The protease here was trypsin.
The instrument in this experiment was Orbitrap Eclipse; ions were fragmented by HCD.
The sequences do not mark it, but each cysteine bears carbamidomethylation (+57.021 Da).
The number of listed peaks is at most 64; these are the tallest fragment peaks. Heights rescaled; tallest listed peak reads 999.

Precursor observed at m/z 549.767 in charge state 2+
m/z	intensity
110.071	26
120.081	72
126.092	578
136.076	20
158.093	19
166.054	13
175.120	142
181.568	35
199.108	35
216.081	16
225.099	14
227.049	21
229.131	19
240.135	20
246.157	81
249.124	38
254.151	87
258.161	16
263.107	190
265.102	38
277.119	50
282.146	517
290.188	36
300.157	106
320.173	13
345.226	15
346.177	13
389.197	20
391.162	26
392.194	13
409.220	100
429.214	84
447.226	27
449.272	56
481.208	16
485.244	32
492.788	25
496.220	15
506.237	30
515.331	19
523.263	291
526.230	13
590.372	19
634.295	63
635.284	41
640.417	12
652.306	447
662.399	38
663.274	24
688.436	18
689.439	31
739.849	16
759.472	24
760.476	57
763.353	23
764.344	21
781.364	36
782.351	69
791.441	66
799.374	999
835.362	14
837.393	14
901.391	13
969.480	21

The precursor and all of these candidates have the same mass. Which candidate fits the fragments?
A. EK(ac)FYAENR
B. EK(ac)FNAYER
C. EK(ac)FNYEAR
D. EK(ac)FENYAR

Answer: D

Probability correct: 99%
Interpreted peaks: {"immonium F": 120.081, "immonium K(ac)-NH3": 126.092, "immonium Y": 136.076, "y1-NH3": 158.093, "y1": 175.120, "y2-NH3": 229.131, "y2": 246.157, "FE-CO internal": 249.124, "FE internal": 277.119, "b2-H2O": 282.146, "b2": 300.157, "FEN internal": 391.162, "y3-NH3": 392.194, "y3": 409.220, "b3-H2O": 429.214, "b3": 447.226, "y7^2+": 485.244, "y4-NH3": 506.237, "y4": 523.263, "y5-H2O": 634.295, "y5-NH3": 635.284, "y5": 652.306, "y6-H2O": 781.364, "y6-NH3": 782.351, "y6": 799.374, "b6-H2O": 835.362, "y7": 969.480}